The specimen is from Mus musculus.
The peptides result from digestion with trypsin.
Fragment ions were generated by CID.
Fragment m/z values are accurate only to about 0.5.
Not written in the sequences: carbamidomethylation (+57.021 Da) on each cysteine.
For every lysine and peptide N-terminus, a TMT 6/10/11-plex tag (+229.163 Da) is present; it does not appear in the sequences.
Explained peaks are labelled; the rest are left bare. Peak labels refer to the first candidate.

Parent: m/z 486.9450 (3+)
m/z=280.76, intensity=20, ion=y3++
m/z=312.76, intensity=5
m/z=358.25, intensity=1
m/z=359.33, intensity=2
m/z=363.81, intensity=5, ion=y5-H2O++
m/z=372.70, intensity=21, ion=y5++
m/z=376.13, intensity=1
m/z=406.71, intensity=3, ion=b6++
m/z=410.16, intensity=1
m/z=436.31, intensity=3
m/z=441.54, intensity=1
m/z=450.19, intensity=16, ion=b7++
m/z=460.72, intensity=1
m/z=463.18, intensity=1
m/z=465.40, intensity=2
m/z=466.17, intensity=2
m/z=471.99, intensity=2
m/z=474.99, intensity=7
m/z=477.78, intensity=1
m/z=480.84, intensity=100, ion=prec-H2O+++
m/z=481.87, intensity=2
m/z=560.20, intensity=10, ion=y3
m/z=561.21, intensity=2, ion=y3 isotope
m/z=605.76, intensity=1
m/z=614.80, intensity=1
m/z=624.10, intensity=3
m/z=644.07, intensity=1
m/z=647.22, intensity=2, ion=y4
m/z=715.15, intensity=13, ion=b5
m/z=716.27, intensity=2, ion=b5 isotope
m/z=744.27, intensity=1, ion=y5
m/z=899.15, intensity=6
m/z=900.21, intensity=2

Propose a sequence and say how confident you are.
1. GLEDAPSPSK [near certain]

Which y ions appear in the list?
y3, y4 and y5.

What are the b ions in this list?
b5, b6 and b7.

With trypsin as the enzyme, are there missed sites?
The peptide contains none.

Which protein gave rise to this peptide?
Testis-specific Y-encoded-like protein 4 (Tspyl4, Q8VD63), residues 81 to 90.